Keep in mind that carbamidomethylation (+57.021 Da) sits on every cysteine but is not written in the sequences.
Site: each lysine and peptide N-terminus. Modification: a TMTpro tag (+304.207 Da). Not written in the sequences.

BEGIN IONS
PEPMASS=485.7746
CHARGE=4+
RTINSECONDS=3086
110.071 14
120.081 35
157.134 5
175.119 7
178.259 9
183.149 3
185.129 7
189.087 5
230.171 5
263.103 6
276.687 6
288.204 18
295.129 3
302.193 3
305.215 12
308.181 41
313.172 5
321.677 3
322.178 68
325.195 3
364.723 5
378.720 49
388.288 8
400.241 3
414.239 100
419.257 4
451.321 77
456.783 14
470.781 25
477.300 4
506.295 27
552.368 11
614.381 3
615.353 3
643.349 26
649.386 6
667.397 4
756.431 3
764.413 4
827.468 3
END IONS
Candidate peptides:
  NSHIAIAFDDTK (confident)
Bond coverage: 9 of 11
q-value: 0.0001
Protein match: Laminin subunit alpha-2 (Lama2, Q60675)
Protein's organism: Mus musculus
Residues whose order the peaks leave open: A7-D9
Peak labels: b5++ 414.24; y1 451.32; b3++ 322.18; b4++ 378.72; imm(F) 120.08; b2 506.30; b3 643.35; b6++ 470.78; imm(H) 110.07; tag ion 305.22; y2 552.37; internal IA 185.13; y2++ 276.69; y3-H2O 649.39; internal FD 263.10; b3-H2O++ 313.17; internal IA-CO 157.13; y3 667.40; y4-H2O 764.41; b1 419.26; b4 756.43; b5 827.47; a3 615.35; y3-H2O++ 325.20

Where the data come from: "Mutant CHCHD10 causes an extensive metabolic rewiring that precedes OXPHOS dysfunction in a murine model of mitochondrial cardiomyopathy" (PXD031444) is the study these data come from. The sample was sourced from Mus musculus. Recorded for this sample: material: heart. Digestion protease: trypsin. Acquisition: HCD on Orbitrap Fusion Lumos.